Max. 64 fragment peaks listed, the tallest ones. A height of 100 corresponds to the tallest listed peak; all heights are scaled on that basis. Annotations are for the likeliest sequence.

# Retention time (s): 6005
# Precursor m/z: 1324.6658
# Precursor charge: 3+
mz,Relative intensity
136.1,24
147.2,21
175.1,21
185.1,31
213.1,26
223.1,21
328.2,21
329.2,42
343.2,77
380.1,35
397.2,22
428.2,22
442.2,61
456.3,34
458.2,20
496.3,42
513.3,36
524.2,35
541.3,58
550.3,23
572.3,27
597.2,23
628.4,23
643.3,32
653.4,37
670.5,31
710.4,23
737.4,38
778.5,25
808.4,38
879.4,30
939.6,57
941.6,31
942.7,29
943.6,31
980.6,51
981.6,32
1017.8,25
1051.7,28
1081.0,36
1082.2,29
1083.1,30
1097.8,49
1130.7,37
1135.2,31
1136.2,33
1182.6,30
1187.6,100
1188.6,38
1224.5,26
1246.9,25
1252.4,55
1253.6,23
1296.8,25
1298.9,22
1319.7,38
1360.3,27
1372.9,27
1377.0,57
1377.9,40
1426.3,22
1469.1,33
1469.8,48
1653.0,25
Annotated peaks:
- 147.2: y1
- 185.1: a2
- 213.1: b2
- 328.2: b3
- 343.2: y3
- 442.2: b4
- 456.3: y4
- 524.2: b5-17
- 541.3: b5
- 653.4: b6-17
- 670.5: b6
- 710.4: b7-17
- 939.6: y8
- 1082.2: y18^2+
- 1187.6: y20^2+
- 1252.4: y21^2+
- 1469.1: y26^2+
Assignment: LVDNVEGPVISSNGSMPLMFRGEEVVEFPQEELPVK
Match confidence: strong
Modifications: none
Chemical formula: C176H279N43O57S2
Bond coverage: 13 of 35
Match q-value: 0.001
Protein: Spindle and centriole-associated protein 1 (Spice1, Q8C804)
Taxon: Mus musculus
Residues whose order the peaks leave open: L1-V2, G7-I10, S11-S15, P17-L18, M19-F28, P29-E32, P34-V35

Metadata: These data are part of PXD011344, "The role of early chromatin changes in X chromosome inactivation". The sample was sourced from Mus musculus. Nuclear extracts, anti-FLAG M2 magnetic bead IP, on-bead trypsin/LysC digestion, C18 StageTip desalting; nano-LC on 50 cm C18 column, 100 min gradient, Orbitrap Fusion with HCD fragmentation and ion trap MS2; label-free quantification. For digestion, trypsin was used. The mass spectrometer used was Orbitrap Fusion, with HCD as the fragmentation method. MS2 resolution: low (0.5 m/z tolerance).